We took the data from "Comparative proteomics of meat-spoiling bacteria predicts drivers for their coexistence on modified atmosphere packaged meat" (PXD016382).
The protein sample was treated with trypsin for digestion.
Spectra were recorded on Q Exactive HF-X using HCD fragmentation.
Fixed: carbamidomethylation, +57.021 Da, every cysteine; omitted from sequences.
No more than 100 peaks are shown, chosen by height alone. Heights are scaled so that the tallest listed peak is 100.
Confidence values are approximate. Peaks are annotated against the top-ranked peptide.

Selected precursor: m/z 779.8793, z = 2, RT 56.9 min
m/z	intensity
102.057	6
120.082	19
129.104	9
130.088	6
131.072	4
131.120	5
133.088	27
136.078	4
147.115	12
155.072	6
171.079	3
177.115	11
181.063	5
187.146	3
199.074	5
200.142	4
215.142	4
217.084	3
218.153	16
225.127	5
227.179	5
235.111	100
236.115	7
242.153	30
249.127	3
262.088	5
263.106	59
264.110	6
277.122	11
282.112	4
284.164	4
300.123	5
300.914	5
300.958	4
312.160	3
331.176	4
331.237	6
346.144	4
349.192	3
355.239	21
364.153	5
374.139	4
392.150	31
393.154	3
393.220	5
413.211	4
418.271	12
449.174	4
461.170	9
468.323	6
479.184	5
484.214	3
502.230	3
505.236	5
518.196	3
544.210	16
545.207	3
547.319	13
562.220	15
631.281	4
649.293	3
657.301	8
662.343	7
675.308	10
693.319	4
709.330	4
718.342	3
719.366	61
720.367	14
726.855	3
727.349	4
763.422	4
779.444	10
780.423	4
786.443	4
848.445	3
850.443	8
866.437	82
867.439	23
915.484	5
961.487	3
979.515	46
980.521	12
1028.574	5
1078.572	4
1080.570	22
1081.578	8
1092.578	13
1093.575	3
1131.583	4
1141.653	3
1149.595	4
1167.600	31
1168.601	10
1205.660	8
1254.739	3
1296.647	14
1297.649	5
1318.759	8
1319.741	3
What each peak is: y1 +K at 147.115; y2 +A at 218.153; y3 +I at 331.237; y4 +S at 418.271; y5 +E at 547.319; y6 +D at 662.343; y7 +G at 719.366; y8 +F at 866.437; y9 +L at 979.515; y10 +T at 1080.570; y11 +S at 1167.600; y12 +E at 1296.647; b2 +DF at 263.106; b3 +E at 392.150; b4 +S at 479.184; b6 +TL at 693.319; y1-H2O at 129.104; y1-NH3 at 130.088; y2-H2O at 200.142; y11-H2O at 1149.595; b3-H2O at 374.139; b4-H2O at 461.170; b5-H2O at 562.220; b6-H2O at 675.308; a2 at 235.111; a3 at 364.153; int. TL-CO at 187.146; int. ES-H2O at 199.074; int. TL at 215.142; int. ES at 217.084; int. FE-CO at 249.127; int. FE at 277.122; int. FGDE at 449.174; immonium E at 102.057; immonium F at 120.082; a2 13C at 236.115; b2 13C at 264.110; b3 13C at 393.154; y7 13C at 720.367; y8 13C at 867.439; y9 13C at 980.521; y10 13C at 1081.578; y11 13C at 1168.601; y12 13C at 1297.649
Likeliest peptide: DFESTLFGDESIAK (confidence 99%)
Molecular formula: C69H103N15O26
Monoisotopic mass: 1557.7199 Da
Mass error: +15.5 ppm
Intensity explained: 68%
Bond coverage: 12 of 13
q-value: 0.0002
Protein match: 3-phosphoshikimate 1-carboxyvinyltransferase (aroA, A0AAW9JVI0)
Protein positions: 106-119
Precursor neutral mass: 1557.744 Da
Likely also present: LQLLIESQLEM[Oxidation]VK [z=2] - b2 at 242.153; b3 at 355.239; y3 at 393.220; b4 at 468.323; y7 at 850.443; y9 at 1092.578; y10 at 1205.660